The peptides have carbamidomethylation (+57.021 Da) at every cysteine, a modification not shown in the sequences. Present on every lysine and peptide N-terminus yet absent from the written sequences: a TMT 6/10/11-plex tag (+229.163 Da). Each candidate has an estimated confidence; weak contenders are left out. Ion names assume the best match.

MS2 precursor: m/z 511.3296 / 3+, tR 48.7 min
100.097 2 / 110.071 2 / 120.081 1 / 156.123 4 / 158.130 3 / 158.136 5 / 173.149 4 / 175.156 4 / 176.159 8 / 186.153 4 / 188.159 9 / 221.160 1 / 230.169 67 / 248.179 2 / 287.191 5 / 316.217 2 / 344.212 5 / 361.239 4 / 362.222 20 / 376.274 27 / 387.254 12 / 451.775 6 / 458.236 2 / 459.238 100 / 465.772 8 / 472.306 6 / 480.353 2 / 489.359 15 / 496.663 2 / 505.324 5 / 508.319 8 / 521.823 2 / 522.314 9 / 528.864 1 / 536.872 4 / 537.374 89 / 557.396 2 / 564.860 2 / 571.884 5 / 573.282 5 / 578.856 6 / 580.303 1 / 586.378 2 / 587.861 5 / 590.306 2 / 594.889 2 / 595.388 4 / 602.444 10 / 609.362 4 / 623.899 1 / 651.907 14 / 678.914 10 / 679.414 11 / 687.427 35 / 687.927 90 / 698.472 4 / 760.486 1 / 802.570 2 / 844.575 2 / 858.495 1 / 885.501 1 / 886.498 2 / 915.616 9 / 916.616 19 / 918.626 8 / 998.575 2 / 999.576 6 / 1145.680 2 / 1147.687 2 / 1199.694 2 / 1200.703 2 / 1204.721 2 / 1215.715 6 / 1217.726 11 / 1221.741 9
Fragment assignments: 376.274 (y1 +K) | 489.359 (y2 +I) | 602.444 (y3 +L) | 480.353 (y4^2 +K) | 537.374 (y5^2 +N) | 594.889 (y6^2 +N[Deamidated]) | 287.191 (b1 +G) | 344.212 (b2 +G) | 459.238 (b3 +N[Deamidated]) | 573.282 (b4 +N) | 465.772 (b5^2 +K) | 522.314 (b6^2 +L) | 578.856 (b7^2 +I) | 528.864 (y5-NH3^2) | 586.378 (y6-NH3^2) | 316.217 (a2) | 505.324 (parent-H2O^3) | 698.472 (internal-NKLI) | 230.169 (whole tag)
Top candidate: GGN[Deamidated]NKLIK [99%]
PTMs: deamidation on N3 | Elemental formula: C60[13C]12H125N14[15N]3O18 | Mass error: -2.1 ppm | Matched intensity: 49% | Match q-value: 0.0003 | Measured neutral mass: 1530.967 Da

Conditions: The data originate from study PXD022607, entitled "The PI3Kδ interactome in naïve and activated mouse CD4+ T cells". Organism(s): Mus musculus. The sample: material: CD4+ T cell blasts; extract: streptavidin affinity purification; mixed: p110δ-AviTag vs control pull-down, unstimulated vs TCR-stimulated. Peptides were produced with trypsin as the protease. Fragmentation was carried out by HCD, with Q Exactive Plus as the instrument.